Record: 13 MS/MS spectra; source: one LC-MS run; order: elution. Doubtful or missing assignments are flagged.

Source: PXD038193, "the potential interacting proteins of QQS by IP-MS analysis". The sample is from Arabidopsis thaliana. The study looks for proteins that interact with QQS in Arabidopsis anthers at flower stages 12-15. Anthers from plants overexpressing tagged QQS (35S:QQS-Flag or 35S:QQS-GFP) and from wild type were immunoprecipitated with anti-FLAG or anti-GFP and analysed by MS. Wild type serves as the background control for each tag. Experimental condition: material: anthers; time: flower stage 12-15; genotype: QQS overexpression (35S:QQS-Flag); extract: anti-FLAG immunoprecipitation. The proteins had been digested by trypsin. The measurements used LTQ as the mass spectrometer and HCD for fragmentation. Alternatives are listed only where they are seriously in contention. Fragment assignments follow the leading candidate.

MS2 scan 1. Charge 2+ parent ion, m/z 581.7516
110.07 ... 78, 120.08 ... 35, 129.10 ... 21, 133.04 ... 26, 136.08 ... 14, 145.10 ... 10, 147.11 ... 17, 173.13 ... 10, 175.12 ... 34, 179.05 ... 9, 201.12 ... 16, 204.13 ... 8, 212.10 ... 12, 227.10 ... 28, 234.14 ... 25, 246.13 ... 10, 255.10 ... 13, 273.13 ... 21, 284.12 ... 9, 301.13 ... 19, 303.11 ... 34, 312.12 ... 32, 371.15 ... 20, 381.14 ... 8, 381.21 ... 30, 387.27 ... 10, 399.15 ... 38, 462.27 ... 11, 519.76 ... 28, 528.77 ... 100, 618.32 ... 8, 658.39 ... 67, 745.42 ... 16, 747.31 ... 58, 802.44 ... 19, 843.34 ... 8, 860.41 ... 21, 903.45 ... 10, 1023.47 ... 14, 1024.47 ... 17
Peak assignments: 133.04 C(cam) immonium | 175.12 y1 | 303.11 b3 | 747.31 y6 | 860.41 y7
Putative IDs:
#1 AAC[Carbamidomethyl]LPADEC[Carbamidomethyl]R, 60%
Precursor neutral mass: 1161.489 Da

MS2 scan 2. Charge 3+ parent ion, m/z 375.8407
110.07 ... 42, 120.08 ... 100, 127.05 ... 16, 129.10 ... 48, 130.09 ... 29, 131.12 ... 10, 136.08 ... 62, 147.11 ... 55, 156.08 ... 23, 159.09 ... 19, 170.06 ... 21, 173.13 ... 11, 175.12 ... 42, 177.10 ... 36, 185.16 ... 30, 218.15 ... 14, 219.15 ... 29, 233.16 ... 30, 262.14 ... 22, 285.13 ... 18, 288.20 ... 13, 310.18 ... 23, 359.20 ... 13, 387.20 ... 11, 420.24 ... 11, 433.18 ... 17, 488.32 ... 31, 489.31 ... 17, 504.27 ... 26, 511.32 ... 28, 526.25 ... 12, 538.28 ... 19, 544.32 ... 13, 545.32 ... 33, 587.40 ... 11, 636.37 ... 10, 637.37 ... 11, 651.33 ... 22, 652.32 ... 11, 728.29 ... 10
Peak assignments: 110.07 H immonium | 120.08 F immonium | 129.10 y1-H2O | 130.09 y1-NH3 | 136.08 Y immonium | 147.11 y1 | 233.16 a2 | 310.18 y2 | 433.18 y7++ | 728.29 y6
Putative IDs:
#1 IFHDGDMYK, 98%
Intensity explained: 42%
Bond coverage: 4 of 8
Precursor neutral mass: 1124.500 Da
Peptide ends: one end was not made by the enzyme
Order not fixed by the main ion series: I1-F2, D4-M7

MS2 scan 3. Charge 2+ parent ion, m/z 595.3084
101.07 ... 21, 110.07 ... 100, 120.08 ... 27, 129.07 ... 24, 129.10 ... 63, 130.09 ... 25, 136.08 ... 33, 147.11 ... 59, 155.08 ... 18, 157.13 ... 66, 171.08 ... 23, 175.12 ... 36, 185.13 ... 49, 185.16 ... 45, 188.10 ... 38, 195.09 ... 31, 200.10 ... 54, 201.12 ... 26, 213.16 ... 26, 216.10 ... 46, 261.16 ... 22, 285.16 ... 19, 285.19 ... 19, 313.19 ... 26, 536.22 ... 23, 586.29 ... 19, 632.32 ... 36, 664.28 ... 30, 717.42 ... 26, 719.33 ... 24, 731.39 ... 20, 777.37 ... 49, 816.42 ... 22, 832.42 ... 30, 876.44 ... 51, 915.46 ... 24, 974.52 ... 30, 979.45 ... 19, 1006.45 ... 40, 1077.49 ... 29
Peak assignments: 101.07 a2 | 129.07 b2 | 175.12 y1 | 200.10 b3 | 285.19 a4 | 313.19 b4 | 536.22 y4 | 586.29 precursor-NH3++ | 664.28 y5 | 777.37 y6 | 876.44 y7
Putative IDs:
#1 GAAIVLQSNC[Carbamidomethyl]R picked at isotope +1, 90%
Intensity explained: 26%
Bond coverage: 7 of 10
Precursor neutral mass: 1188.602 Da (M+1 peak)
Order not fixed by the main ion series: G1-A2, S8-C10

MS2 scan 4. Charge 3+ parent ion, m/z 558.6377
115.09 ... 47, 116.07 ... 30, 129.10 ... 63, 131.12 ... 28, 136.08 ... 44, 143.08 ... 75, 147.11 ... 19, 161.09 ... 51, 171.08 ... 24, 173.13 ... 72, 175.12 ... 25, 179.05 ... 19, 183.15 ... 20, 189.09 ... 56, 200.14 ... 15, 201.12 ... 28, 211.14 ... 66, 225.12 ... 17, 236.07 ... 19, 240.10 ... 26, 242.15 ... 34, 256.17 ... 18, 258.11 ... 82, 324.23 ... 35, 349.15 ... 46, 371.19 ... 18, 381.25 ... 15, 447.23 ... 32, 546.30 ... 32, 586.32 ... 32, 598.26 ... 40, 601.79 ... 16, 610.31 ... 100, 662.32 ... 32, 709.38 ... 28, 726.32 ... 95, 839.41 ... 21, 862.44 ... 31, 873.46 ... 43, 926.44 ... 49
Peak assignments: 115.09 a2 | 136.08 Y immonium | 143.08 b2 | 175.12 y1 | 256.17 b3 | 447.23 y4 | 546.30 y5 | 601.79 y11-NH3++ | 610.31 y11++
Putative IDs:
#1 AALAKPPTSQYVNASR, 90%
Intensity explained: 25%
Bond coverage: 6 of 15
Precursor neutral mass: 1672.891 Da
Peptide ends: one end was not made by the enzyme
Order not fixed by the main ion series: A4-K5, P6-Y11, N13-S15

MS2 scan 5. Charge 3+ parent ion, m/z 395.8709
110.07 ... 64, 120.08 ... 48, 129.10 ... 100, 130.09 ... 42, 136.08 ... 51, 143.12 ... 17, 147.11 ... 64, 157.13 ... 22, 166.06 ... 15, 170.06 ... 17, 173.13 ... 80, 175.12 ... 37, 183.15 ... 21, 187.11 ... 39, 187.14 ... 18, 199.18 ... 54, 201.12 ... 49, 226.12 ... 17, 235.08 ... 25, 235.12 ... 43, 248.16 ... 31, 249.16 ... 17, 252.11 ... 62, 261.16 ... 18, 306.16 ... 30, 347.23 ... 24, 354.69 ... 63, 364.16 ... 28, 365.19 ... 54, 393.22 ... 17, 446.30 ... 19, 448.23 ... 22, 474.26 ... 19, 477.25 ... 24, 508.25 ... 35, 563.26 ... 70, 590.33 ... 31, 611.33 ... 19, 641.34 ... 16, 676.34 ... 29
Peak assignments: 110.07 H immonium | 120.08 F immonium | 157.13 a2 | 175.12 y1 | 393.22 b4 | 508.25 b5
Putative IDs:
#1 LAHADAVDAFR, 60%
Precursor neutral mass: 1184.591 Da

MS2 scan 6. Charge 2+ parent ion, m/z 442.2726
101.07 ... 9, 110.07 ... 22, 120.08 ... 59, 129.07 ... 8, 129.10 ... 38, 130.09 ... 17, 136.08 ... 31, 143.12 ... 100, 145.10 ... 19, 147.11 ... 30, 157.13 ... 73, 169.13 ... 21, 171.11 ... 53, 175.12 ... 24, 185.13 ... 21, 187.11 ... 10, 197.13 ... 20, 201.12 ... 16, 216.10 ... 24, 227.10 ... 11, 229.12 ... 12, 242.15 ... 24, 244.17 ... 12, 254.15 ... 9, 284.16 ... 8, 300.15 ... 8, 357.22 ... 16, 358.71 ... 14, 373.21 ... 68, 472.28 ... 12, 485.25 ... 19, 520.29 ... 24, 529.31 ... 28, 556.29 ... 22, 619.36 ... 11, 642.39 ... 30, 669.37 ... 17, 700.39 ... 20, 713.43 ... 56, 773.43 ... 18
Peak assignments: 129.10 y1-H2O | 130.09 y1-NH3 | 143.12 a2 | 147.11 y1 | 171.11 b2 | 242.15 b3 | 244.17 y2 | 357.22 y6++ | 529.31 y4 | 642.39 y5 | 713.43 y6
Putative IDs:
#1 GLALERPK, 99%
Intensity explained: 39%
Bond coverage: 5 of 7
Precursor neutral mass: 882.531 Da
Peptide ends: one end was not made by the enzyme
Order not fixed by the main ion series: G1-L2, E5-R6

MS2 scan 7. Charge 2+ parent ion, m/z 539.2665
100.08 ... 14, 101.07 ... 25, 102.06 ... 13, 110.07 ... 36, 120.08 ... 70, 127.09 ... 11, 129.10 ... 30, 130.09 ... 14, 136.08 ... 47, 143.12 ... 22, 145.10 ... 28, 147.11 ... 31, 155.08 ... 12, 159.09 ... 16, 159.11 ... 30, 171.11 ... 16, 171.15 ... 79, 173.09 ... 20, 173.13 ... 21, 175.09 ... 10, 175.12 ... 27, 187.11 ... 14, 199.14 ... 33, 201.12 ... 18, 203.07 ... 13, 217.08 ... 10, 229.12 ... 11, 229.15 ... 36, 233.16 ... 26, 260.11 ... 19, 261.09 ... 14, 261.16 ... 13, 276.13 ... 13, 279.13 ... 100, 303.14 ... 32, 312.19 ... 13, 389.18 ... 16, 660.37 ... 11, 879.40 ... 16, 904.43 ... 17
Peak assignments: no assignments
Putative IDs: none found
Precursor neutral mass: 1076.518 Da

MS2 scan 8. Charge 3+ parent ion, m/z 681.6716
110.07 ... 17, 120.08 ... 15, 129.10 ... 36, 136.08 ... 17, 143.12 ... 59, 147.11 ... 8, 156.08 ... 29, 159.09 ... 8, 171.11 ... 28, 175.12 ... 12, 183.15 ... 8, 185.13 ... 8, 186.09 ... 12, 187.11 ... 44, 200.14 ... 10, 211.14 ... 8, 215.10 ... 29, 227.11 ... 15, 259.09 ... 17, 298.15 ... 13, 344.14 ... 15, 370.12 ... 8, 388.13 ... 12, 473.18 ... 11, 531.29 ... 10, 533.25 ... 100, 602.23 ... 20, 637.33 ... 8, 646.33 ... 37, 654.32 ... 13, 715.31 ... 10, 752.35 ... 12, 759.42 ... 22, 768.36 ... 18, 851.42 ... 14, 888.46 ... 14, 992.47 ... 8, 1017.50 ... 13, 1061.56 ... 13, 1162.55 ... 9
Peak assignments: 110.07 H immonium | 136.08 Y immonium | 143.12 a2 | 156.08 y1 | 171.11 b2 | 227.11 y2 | 298.15 y3 | 654.32 y7 | 715.31 y14-H2O++ | 768.36 y8 | 1162.55 b11
Putative IDs:
#1 AVSLKPC[Carbamidomethyl]YEGGINGGEIAAH, 90%
Intensity explained: 30%
Bond coverage: 7 of 19
Precursor neutral mass: 2041.993 Da
Peptide ends: one end was not made by the enzyme
Order not fixed by the main ion series: A1-V2, S3-G11, G14-I17

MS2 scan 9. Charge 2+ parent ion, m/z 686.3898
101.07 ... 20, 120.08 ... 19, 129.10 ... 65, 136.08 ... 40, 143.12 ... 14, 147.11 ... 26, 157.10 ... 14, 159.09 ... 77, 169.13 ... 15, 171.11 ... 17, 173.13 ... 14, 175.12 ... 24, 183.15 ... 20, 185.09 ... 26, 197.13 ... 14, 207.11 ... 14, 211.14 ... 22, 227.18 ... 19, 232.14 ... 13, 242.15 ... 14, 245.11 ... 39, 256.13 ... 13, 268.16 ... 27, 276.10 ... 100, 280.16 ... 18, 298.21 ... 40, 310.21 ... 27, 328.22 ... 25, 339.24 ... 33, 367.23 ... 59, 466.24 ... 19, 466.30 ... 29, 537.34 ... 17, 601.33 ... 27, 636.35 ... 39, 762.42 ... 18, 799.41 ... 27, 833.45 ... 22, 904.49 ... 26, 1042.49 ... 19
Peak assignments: 129.10 y1-H2O | 143.12 a2 | 147.11 y1 | 171.11 b2 | 268.16 b3 | 601.33 y12++ | 762.42 y7 | 833.45 y8 | 904.49 y9
Putative IDs:
#1 VAPSLAAGC[Carbamidomethyl]TAILK, 90%
Intensity explained: 22%
Bond coverage: 6 of 13
Precursor neutral mass: 1370.765 Da
Order not fixed by the main ion series: V1-A2, S4-L5, G8-L13

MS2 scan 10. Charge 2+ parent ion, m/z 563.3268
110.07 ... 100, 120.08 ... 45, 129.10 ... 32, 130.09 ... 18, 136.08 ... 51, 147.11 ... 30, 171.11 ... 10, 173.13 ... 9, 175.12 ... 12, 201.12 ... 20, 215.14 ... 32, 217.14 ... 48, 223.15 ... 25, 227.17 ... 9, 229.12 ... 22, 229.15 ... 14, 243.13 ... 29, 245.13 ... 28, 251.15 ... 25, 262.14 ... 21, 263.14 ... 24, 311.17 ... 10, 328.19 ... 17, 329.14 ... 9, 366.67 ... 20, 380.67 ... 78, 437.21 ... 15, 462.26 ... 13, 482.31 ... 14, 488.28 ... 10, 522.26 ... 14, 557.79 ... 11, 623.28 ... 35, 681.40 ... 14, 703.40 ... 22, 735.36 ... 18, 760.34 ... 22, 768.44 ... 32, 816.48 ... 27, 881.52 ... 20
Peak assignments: 175.12 y1 | 217.14 a2 | 245.13 b2 | 482.31 y4 | 681.40 y7 | 768.44 y8 | 881.52 y9
Putative IDs:
#1 MLLSGAAPLPR, 90%
Intensity explained: 17%
Bond coverage: 5 of 10
Precursor neutral mass: 1124.639 Da
Peptide ends: one end was not made by the enzyme
Order not fixed by the main ion series: M1-L2, G5-A7, P8-P10

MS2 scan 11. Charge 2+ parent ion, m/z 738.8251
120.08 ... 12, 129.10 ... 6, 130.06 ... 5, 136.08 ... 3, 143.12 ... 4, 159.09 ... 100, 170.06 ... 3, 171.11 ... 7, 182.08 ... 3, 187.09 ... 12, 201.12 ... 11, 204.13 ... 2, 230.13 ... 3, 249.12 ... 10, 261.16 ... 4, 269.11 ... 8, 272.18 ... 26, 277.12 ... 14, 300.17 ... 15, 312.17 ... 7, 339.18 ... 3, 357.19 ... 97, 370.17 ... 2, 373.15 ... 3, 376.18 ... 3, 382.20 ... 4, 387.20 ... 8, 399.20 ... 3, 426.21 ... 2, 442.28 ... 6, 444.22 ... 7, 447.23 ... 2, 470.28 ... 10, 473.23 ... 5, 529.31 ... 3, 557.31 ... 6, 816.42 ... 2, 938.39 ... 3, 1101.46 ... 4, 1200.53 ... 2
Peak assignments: 120.08 F immonium | 129.10 y1-H2O | 136.08 Y immonium | 159.09 W immonium | 204.13 y2 | 249.12 a2 | 277.12 b2 | 376.18 b3 | 447.23 y4 | 938.39 y8 | 1101.46 y9 | 1200.53 y10
Putative IDs:
#1 FEVYDNDFGWGK, 85%
Intensity explained: 37%
Bond coverage: 5 of 11
Precursor neutral mass: 1475.636 Da
Order not fixed by the main ion series: F1-E2, D5-F8, G9-W10, G11-K12

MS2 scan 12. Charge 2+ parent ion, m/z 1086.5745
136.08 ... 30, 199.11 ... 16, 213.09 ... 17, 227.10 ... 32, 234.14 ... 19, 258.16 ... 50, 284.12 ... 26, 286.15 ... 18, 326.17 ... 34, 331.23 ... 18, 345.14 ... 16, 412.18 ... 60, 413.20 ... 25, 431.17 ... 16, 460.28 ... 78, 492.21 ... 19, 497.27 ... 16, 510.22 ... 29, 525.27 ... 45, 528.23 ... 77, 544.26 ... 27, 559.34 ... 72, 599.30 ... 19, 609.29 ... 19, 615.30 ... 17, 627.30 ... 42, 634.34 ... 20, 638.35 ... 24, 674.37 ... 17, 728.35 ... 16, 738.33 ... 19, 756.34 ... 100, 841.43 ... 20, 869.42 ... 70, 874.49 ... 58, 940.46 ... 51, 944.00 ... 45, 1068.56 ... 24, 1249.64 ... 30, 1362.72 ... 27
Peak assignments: 234.14 y2 | 258.16 a2 | 286.15 b2 | 634.34 y6 | 944.00 y17++ | 1249.64 y11 | 1362.72 y12
Putative IDs:
#1 WVPEGQIITTNLWSAELSK, 75%
Precursor neutral mass: 2171.134 Da

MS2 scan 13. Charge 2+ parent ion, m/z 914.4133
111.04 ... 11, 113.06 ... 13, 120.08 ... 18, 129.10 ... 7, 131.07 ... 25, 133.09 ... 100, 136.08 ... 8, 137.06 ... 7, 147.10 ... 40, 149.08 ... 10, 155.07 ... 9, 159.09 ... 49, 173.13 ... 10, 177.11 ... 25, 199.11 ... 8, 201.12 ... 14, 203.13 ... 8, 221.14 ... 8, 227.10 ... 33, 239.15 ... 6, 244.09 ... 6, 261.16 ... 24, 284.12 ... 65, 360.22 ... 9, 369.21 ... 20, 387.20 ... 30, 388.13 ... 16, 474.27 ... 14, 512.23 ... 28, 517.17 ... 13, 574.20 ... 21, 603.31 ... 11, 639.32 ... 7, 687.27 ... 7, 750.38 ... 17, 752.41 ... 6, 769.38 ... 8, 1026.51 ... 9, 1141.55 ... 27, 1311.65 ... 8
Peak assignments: 120.08 F immonium | 129.10 y1-H2O | 136.08 Y immonium | 261.16 y3 | 284.12 internal-PEG | 360.22 y4 | 388.13 b3 | 474.27 y5 | 512.23 internal-PEGID | 517.17 b4 | 574.20 b5 | 603.31 y6 | 687.27 b6 | 750.38 y7 | 769.38 y14++ | 1141.55 y10 | 1311.65 y12
Putative IDs:
#1 C[Pyro-carbamidomethyl]FPEGIDIYFENVGGK, 75%
Precursor neutral mass: 1826.812 Da